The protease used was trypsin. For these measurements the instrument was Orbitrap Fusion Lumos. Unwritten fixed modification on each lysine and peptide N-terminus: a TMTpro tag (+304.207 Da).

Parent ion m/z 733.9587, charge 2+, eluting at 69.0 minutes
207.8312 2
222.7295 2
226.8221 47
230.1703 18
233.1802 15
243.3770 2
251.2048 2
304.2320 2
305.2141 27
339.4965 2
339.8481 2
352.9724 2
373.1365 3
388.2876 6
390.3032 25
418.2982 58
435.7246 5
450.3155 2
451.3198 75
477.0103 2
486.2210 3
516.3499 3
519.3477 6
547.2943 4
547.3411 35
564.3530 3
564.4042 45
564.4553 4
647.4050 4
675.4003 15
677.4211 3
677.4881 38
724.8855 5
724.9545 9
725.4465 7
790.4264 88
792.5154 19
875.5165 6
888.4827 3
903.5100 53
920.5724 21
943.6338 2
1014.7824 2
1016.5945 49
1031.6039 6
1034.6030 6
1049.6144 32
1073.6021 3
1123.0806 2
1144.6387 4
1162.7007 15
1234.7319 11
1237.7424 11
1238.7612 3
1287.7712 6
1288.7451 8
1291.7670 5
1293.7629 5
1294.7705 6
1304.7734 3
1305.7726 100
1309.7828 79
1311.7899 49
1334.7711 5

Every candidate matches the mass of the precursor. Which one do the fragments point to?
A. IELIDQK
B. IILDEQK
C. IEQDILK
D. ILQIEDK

C

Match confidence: 95%
Explained peaks: 305.2141 is whole tag, 373.1365 is EQD internal, 390.3032 is a1, 418.2982 is b1, 451.3198 is y1, 486.2210 is EQDI internal, 519.3477 is a2, 547.3411 is b2, 564.4042 is y2, 647.4050 is a3, 675.4003 is b3, 677.4881 is y3, 724.9545 is parent-H2O^2, 725.4465 is parent-NH3^2, 790.4264 is b4, 792.5154 is y4, 875.5165 is a5, 903.5100 is b5, 920.5724 is y5, 1016.5945 is b6, 1031.6039 is y6-H2O, 1049.6144 is y6